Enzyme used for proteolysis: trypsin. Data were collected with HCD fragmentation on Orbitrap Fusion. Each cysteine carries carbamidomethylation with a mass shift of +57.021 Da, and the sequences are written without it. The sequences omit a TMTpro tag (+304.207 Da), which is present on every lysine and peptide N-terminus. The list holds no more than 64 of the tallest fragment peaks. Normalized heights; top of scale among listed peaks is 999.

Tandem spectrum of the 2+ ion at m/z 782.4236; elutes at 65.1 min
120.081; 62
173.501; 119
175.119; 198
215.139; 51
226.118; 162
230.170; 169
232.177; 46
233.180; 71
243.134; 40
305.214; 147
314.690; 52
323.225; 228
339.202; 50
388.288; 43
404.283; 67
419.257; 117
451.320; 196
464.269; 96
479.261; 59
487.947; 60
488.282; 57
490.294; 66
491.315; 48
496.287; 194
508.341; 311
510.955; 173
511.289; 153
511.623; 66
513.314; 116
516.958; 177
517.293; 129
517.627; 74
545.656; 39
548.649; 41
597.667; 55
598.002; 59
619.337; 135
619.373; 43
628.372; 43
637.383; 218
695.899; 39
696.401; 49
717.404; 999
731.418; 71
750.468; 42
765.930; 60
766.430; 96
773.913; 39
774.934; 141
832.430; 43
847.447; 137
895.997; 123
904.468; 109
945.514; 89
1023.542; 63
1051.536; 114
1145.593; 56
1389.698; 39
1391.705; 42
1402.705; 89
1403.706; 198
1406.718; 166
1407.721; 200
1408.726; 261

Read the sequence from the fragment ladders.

The 2+ precursor ion, m/z 782.4236, has neutral mass 1562.833 Da.

The y-ion series, read from the C-terminus, with a start of 19.018 (water plus a proton):
y1 175.119: +156.101 = R
y? 513.314: +338.195 = an unassigned stretch
y? 717.404: +204.090 = a gap that may be F + G (this step gives no order)
y? 832.430: +115.026 = D
y? 945.514: +113.084 = L/I
y? 1145.593: +200.079 = a gap that may be A + E (this step gives no order)
Beyond the last y ion, up to the whole peptide (MH+): 418.25 = N with the terminal +304.21

b ladder (N-terminus first), start = proton (1.007):
b1 419.257: +418.250 = N with the terminal +304.21
b2 490.294: +71.037 = A
b3 619.337: +129.043 = E
b5 847.447: +228.110 = a gap that may be D + L/I, or E + V, or M + P (this step gives no order)
b6 904.468: +57.021 = G
b7 1051.536: +147.068 = F

These singly charged ions give only part of the sequence: NAELDGF{338.195}R. Any L could be I.

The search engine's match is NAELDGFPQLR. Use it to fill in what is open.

The gap of 338.195 is PQL, calculated 338.195.
The peptide's calculated mass is 1562.838 Da.

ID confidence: 99%
Peak identities: imm. F = 120.081 | y1 = 175.119 | intact tag = 305.214 | PQL internal = 339.202 | b1 = 419.257 | b2 = 490.294 | y4-NH3 = 496.287 | y4 = 513.314 | b3 = 619.337 | y6 = 717.404 | precursor-NH3++ = 773.913 | y7 = 832.430 | b5 = 847.447 | b6 = 904.468 | y8 = 945.514 | a7 = 1023.542 | b7 = 1051.536 | y10 = 1145.593